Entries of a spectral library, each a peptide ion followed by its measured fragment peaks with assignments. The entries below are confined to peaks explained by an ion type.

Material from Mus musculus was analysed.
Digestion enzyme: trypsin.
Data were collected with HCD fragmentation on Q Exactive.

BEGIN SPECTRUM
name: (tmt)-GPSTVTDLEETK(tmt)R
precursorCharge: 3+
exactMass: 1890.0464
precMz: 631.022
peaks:
102.055=9 = immonium E
112.087=7 = immonium R-NH3
158.092=8 = y(1)-NH3
175.119=41 = y(1)
230.170=100 = tag ion
259.197=10 = a(1)
287.192=20 = b(1)
317.216=12 = y(3)²⁺
381.737=20 = y(4)²⁺
471.277=5 = b(3)
502.801=58 = y(6)²⁺
544.329=8 = a(4)
554.314=8 = b(4)-H2O
572.324=20 = b(4)
643.400=6 = a(5)
671.393=11 = b(5)
745.443=5 = y(4)-NH3
802.938=8 = y(12)²⁺
887.467=39 = b(7)
1004.596=5 = y(6)
1220.668=6 = y(8)
END SPECTRUM
Estimated confidence: 99%

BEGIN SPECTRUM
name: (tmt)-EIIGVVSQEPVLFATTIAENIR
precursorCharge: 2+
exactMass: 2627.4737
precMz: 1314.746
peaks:
120.081=8 = immonium F
175.119=14 = y(1)
187.108=2 = VS internal
197.129=6 = PV internal
230.170=51 = tag ion
256.167=2 = GVV internal
288.203=2 = y(2)
331.218=37 = a(1)
359.213=100 = b(1)
369.249=2 = IGVV internal
402.245=8 = y(3)
444.303=27 = a(2)
472.297=71 = b(2)
557.386=7 = a(3)
585.299=2 = y(5)-NH3
585.381=30 = b(3)
602.326=6 = y(5)
642.403=60 = b(4)
713.476=12 = a(5)
741.472=38 = b(5)
812.546=3 = a(6)
840.539=22 = b(6)
917.508=3 = y(8)
927.574=8 = b(7)
988.544=5 = y(9)
1037.617=3 = b(8)-H2O
1184.672=5 = b(9)
1444.812=13 = y(13)
1445.817=16 = y(13) 13C
END SPECTRUM
Estimated confidence: 99%